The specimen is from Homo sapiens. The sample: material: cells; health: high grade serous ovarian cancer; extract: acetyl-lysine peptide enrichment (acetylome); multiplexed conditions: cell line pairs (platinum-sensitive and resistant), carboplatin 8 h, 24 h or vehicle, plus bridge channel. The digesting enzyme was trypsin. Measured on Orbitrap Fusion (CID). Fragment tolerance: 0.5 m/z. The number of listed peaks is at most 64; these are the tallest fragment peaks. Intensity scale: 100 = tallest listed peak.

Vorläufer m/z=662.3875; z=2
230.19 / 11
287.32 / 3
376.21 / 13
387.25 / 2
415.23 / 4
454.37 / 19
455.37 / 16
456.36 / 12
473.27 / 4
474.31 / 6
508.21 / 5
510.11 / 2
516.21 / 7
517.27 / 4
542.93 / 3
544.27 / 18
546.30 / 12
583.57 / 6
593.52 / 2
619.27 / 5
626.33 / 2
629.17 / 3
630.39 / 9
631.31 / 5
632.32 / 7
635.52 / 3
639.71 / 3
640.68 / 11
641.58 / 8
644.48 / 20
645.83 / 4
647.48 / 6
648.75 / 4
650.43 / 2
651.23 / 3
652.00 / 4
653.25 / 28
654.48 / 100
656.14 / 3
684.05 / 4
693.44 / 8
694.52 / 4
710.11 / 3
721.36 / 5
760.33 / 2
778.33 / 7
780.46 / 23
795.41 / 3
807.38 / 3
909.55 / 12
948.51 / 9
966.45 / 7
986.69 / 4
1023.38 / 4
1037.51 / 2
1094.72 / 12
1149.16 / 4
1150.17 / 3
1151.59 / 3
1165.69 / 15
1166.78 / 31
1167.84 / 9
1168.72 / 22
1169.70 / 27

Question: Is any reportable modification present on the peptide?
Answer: Yes, record a TMT 6/10/11-plex tag on the N-terminus, acetylation on K6 and a TMT 6/10/11-plex tag on K7.

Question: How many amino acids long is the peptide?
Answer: It contains 7 residues.

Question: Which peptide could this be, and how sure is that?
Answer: [TMT6plex]-GQESFK[Acetyl]K[TMT6plex]
Posterior probability: 99%
Other candidates: nothing close

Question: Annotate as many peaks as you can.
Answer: 287.32 [b1]; 376.21 [y1]; 387.25 [a2]; 415.23 [b2]; 516.21 [a3]; 544.27 [b3]; 546.30 [y2]; 631.31 [b4]; 653.25 [precursor-H2O²⁺]; 693.44 [y3]; 694.52 [y3 isotope]; 760.33 [b5-H2O]; 778.33 [b5]; 780.46 [y4]; 909.55 [y5]; 948.51 [b6]; 1037.51 [y6]

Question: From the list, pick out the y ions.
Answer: y1, y2, y3, y4, y5 and y6.

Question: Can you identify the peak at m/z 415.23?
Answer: The peak at m/z 415.23 is b2: the first 2 residues (GQ), charge 1+.